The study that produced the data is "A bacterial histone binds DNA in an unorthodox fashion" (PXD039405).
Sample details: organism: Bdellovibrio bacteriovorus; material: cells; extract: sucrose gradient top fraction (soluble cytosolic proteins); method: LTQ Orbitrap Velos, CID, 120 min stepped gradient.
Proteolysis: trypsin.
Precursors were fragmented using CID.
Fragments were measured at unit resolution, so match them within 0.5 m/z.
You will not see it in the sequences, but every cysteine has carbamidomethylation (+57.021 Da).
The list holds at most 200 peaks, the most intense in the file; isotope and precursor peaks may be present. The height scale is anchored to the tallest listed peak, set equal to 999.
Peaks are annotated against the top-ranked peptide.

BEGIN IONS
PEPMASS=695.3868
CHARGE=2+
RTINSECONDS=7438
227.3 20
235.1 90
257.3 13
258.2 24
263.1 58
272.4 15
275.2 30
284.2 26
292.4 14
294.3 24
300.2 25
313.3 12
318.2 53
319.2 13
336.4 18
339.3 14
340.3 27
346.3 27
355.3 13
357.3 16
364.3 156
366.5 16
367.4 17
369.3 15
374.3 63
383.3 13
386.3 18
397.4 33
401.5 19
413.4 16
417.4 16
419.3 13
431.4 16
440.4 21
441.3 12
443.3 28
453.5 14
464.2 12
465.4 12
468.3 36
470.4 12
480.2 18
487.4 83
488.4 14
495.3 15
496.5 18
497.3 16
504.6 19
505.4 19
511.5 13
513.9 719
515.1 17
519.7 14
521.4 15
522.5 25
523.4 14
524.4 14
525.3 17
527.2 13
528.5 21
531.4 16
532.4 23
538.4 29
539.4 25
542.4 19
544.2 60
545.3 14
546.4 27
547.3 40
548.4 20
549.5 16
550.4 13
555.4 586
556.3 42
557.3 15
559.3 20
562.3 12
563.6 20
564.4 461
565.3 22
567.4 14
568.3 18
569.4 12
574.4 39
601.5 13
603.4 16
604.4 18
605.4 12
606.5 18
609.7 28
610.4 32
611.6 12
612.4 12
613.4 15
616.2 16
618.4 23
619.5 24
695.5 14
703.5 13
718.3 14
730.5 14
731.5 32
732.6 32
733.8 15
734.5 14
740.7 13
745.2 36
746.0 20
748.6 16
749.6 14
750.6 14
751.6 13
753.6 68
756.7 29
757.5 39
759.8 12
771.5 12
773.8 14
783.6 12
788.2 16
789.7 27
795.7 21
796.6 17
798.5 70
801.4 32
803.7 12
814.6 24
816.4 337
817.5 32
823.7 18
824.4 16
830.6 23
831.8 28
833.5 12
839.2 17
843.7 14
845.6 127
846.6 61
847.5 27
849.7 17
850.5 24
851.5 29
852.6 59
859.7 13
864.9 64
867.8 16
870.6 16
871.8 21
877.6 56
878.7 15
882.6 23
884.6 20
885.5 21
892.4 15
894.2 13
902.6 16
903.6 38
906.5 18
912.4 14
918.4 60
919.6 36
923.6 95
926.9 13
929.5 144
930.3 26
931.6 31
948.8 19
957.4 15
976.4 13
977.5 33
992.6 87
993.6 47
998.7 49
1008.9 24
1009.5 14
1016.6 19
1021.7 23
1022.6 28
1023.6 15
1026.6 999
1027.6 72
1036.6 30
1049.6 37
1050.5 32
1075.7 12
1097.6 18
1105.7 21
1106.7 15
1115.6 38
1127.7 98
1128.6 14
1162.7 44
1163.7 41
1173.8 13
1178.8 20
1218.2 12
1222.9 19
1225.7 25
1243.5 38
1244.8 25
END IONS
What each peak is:
y9 1026.6
y9(2+) 513.9
y10-18(2+) 555.4
y10(2+) 564.4
y7 or b7 816.4
b3 364.3
y8 929.5
y10 1127.7
a2 235.1
y4 487.4
y9+i 1027.6
y3 374.3
b2 263.1
b10 1115.6
b8 903.6
y2 275.2
b4-18 443.3
b3-18 346.3
y8+i 930.3
b11-18 1225.7
y2-17 258.2
b8-18 885.5
y10+i 1128.6
y4+i 488.4
Putative peptide: DFTPIELSIVQK, secure, 99%
Modifications: none
Calculated mass: 1388.7551 Da
Explained intensity: 50%
Bond coverage: 6 of 11
Measured neutral mass: 1388.759 Da
Order not shown by the fragments: D1-F2, I5-S8, Q11-K12